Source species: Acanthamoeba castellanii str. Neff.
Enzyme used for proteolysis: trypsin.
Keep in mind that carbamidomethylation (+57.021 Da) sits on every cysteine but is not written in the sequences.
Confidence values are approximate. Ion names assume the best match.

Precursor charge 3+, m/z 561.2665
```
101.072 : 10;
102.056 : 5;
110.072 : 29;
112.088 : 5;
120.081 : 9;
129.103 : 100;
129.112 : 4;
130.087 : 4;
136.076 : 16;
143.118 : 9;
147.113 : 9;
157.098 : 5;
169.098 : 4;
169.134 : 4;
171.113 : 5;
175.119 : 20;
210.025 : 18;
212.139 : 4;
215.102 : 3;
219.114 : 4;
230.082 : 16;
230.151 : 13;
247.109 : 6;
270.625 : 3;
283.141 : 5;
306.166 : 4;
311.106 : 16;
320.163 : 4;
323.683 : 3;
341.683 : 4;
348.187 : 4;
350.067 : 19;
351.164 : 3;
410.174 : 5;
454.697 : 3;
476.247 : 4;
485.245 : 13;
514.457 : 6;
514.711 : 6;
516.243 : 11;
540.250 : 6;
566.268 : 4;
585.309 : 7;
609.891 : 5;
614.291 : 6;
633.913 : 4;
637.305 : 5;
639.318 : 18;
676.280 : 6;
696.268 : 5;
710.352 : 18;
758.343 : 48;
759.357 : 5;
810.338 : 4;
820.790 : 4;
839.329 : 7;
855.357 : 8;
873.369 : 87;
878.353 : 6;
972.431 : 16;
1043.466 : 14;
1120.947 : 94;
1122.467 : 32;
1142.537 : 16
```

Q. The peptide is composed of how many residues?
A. 15 residues.

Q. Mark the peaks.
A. 102.06: immonium E, 110.07: immonium H, 129.10: y1-H2O, 130.09: y1-NH3, 136.08: immonium Y, 143.12: int. VA-CO, 147.11: y1, 171.11: int. VA, 212.14: b2-H2O, 215.10: int. VD, 219.11: int. M[Oxidation]V-CO, 230.15: b2, 247.11: int. M[Oxidation]V, 270.63: b4++, 311.11: int. YM[Oxidation], 320.16: b5++, 348.19: y3, 351.16: y6++, 410.17: int. YM[Oxidation]V, 476.25: b4-CH4SO, 485.25: y4, 540.25: b4, 614.29: y5, 639.32: b5, 710.35: b6, 758.34: y7, 855.36: y8-H2O, 873.37: y8, 972.43: y9, 1043.47: y10, 1142.54: y11

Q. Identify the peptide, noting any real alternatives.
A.
1. TKYM[Oxidation]VAVDGSEHSNK | high

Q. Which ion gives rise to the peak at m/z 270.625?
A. Identity of m/z 270.625: b4++ - the first 4 residues (TKYM), charge 2+.

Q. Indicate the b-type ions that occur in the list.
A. b2, b4, b5 and b6.

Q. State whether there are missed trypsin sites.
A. 1; cleavage was missed after K2.

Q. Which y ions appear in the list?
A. y1, y3, y4, y5, y6, y7, y8, y9, y10 and y11.